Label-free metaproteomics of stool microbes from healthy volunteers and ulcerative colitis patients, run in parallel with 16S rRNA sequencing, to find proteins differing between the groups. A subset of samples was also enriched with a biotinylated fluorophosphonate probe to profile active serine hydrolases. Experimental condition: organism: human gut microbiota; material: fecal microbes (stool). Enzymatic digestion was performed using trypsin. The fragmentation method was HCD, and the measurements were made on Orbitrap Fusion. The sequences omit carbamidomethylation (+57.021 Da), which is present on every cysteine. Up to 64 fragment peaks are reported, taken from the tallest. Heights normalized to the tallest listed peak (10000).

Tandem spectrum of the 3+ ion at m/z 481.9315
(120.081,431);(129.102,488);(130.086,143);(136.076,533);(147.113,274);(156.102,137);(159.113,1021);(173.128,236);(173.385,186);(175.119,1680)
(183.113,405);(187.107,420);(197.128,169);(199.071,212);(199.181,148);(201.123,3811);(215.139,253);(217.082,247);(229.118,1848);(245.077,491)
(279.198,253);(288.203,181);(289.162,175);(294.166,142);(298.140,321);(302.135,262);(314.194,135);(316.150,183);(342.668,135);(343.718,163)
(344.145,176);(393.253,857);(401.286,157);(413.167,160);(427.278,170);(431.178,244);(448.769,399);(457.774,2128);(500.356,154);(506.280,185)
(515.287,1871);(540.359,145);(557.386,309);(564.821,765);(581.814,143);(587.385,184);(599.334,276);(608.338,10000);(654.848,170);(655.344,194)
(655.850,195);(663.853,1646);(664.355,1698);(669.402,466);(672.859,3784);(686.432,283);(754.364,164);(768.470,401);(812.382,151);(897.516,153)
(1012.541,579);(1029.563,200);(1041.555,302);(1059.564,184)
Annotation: 175.119 y1; 557.386 y4; 279.198 y4(2+); 686.432 y5; 343.718 y5(2+); 393.253 y6(2+); 457.774 y7(2+); 1029.563 y8; 515.287 y8(2+); 564.821 y9(2+); 608.338 y10(2+); 672.859 y11(2+); 229.118 b2; 316.150 b3; 314.194 y2-17; 427.278 y3-17; 540.359 y4-17; 669.402 y5-17; 768.470 y6-17; 897.516 y7-17; 448.769 y7-18(2+); 1012.541 y8-17; 506.280 y8-18(2+); 599.334 y10-18(2+); 663.853 y11-18(2+); 298.140 b3-18; 201.123 a2; 159.113 SV-28 internal; 187.107 SV internal; 199.071 ES-18 internal; 217.082 ES internal; 245.077 DE internal; 302.135 SVD internal; 344.145 VDE internal; 431.178 ESVD internal; 664.355 y11-18(2+) isotope
Possible identities:
1. VESVDEVEIIRR 0.99
Modifications: none | Elemental formula: C61H106N18O22 | Calculated monoisotopic mass: 1442.7729 Da | Precursor error: -0.2 ppm | Order not shown by the fragments: I9-R11